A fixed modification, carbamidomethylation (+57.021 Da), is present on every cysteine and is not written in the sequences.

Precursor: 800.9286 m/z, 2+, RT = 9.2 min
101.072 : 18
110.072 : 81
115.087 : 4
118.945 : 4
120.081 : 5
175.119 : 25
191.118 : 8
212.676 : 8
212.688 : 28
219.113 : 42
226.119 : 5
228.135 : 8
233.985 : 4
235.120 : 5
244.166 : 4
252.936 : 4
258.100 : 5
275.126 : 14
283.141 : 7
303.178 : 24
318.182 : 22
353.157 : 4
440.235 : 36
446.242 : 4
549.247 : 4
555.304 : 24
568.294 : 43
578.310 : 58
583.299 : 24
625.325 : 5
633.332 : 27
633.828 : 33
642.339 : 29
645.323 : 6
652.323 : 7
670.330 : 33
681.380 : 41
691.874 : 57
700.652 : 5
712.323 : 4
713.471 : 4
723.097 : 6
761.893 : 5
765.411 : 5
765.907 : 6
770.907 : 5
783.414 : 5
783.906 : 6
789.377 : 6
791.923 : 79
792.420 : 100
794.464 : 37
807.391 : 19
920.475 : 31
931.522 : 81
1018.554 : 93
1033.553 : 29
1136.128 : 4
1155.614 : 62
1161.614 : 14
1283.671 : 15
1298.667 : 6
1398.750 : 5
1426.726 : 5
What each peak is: y1 at 175.119 | y2 at 303.178 | y3 at 440.235 | y4 at 568.294 | y5 at 681.380 | y6 at 794.464 | y7 at 931.522 | y8 at 1018.554 | y9 at 1155.614 | y9(2+) at 578.310 | y10 at 1283.671 | y10(2+) at 642.339 | y11(2+) at 691.874 | y12(2+) at 765.411 | b2 at 219.113 | b3 at 318.182 | b4 at 446.242 | b5 at 583.299 | b6 at 670.330 | b7 at 807.391 | b8 at 920.475 | b9 at 1033.553 | b10 at 1161.614 | b11 at 1298.667 | b12 at 1426.726 | y10-18(2+) at 633.332 | y10-17(2+) at 633.828 | b6-18 at 652.323 | b7-18 at 789.377 | a2 at 191.118 | a5 at 555.304 | precursor-18(2+) at 791.923 | precursor-17(2+) at 792.420 | internal VQ at 228.135 | internal QHS at 353.157 | immonium Q at 101.072 | immonium H at 110.072 | immonium F at 120.081 | y12(2+)+i at 765.907
Match: AFVQHSHLIQHQR
Confidence: 99%
Molecular formula: C71H109N25O18 | Theoretical neutral mass: 1599.8382 Da | Mass error: +2.8 ppm | Intensity explained: 89% | Protein: Zinc finger protein 250 (ZNF250, P15622) | Protein's organism: Homo sapiens | Stretches of unproven order: none

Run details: Sample from Homo sapiens. Sample conditions: strain: U2OS; material: cells; method: Q Exactive HF; fraction: F6. Enzyme: trypsin. Precursors were fragmented using HCD.